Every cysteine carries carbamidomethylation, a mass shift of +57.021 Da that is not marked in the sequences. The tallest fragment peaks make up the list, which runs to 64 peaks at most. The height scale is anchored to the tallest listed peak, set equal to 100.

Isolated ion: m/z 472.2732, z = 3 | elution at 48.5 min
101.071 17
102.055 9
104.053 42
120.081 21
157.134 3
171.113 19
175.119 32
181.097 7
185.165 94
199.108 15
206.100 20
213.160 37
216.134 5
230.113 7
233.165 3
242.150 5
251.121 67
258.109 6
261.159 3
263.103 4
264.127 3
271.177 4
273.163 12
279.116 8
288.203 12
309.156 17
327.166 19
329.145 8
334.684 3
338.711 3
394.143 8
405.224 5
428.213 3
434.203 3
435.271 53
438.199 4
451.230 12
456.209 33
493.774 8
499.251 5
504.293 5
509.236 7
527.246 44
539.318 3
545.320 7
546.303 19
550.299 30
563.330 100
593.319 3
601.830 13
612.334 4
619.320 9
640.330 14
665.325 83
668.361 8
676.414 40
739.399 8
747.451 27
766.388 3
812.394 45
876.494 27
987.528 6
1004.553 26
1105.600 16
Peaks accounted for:
y4	563.33
a2	185.17
y3	435.27
int. PTQEA	527.25
y5	676.41
b2	213.16
int. PTQE	456.21
y1	175.12
y7	876.49
y6	747.45
y8	1004.55
immonium F	120.08
y4-NH3	546.30
int. PTQ	327.17
int. PT-CO	171.11
immonium Q	101.07
int. PTQ-H2O	309.16
y9	1105.60
int. PT	199.11
int. PTQEAI	640.33
y10++	601.83
y2	288.20
immonium E	102.06
b6	668.36
y8-H2O++	493.77
b7	739.40
int. QEA	329.15
int. PT-H2O	181.10
y4-H2O	545.32
int. TQ	230.11
y8-NH3	987.53
int. QE	258.11
int. IQ	242.15
y2-NH3	271.18
b5	539.32
y10-NH3++	593.32
y5++	338.71
int. FI	261.16
int. FI-CO	233.17
Top candidate: IVPTQEAIQFIR (0.99)
PTMs: none | Theoretical neutral mass: 1413.7980 Da | Error: -0.2 ppm | Explained intensity: 67% | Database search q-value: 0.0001 | Protein match: Slr0924 protein (slr0924, Q55386) | Position in protein: 267-278

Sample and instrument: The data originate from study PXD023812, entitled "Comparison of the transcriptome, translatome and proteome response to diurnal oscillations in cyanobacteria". This sample is of Synechocystis sp. PCC 6803 substr. GT-I origin. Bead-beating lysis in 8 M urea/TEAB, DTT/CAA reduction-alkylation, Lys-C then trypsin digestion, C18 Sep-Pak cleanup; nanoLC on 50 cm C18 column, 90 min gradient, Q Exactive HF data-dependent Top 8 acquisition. Sample conditions: strain: PCC 6803 substrain GT-I; material: cells; medium: BG-11; setting: turbidostat photobioreactor, artificial day-night light regime, 7% CO2. Peptides were generated by digestion with trypsin. Mass spectrometer Q Exactive HF, fragmentation HCD.